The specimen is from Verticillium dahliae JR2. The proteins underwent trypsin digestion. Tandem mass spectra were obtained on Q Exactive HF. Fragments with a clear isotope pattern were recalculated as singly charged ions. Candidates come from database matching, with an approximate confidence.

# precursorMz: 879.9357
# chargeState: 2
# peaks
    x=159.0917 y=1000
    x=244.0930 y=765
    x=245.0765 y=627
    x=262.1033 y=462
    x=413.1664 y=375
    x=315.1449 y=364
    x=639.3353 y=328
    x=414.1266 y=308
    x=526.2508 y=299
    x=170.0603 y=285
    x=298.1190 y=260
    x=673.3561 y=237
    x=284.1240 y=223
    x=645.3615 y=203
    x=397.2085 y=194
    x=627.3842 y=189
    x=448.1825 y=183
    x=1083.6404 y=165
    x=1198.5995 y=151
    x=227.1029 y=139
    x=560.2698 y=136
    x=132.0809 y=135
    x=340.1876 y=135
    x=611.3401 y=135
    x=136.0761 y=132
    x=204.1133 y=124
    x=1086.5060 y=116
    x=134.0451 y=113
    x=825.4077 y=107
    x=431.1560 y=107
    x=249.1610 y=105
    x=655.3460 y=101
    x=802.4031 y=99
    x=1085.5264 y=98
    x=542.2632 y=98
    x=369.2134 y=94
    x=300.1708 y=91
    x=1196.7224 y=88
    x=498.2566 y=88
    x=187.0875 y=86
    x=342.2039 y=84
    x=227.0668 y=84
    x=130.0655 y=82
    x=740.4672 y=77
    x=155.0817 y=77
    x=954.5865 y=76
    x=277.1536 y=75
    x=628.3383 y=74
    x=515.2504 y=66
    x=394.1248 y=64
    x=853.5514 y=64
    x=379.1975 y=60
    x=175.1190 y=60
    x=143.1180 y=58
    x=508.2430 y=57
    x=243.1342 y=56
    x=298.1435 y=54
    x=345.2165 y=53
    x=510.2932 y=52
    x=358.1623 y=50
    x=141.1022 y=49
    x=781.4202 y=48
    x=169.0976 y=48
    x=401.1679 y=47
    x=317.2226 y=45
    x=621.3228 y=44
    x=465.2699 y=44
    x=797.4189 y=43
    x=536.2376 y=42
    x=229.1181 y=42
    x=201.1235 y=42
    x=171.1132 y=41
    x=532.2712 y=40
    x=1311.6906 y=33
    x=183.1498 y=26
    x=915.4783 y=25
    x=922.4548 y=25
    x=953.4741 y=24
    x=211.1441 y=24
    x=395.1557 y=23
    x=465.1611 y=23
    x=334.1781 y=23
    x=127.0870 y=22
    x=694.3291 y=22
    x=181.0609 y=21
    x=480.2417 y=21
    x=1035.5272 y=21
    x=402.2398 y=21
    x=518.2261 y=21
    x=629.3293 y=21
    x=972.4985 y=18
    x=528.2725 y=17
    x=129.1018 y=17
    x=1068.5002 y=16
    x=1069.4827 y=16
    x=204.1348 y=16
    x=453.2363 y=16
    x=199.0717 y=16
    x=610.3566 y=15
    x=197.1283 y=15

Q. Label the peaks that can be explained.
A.
159.0917 → W immonium
244.0930 → y2-H2O
245.0765 → y2-NH3
262.1033 → y2
413.1664 → int PAED
315.1449 → int WQ
639.3353 → int PAEDLL
526.2508 → int PAEDL
673.3561 → b6
284.1240 → int GPE
645.3615 → a6
397.2085 → int LGPE
448.1825 → y3
1198.5995 → b11
227.1029 → int PE
560.2698 → b5
340.1876 → int PEI
136.0761 → Y immonium
1086.5060 → y9
134.0451 → y1
431.1560 → y3-NH3
249.1610 → a2
655.3460 → b6-H2O
1085.5264 → b10
542.2632 → b5-H2O
300.1708 → int LW
342.2039 → int DLL
155.0817 → int GP
277.1536 → b2
143.1180 → int LG-CO
243.1342 → int EI
358.1623 → int EDL
141.1022 → int PA-CO
169.0976 → int PA
229.1181 → int DL
201.1235 → int DL-CO
171.1132 → int LG
1311.6906 → b12
183.1498 → int IP-CO
211.1441 → int IP
334.1781 → b3
127.0870 → int GP-CO
1068.5002 → y9-H2O
1069.4827 → y9-NH3

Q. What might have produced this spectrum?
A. YLGPEIPAEDLLWQD (0.99)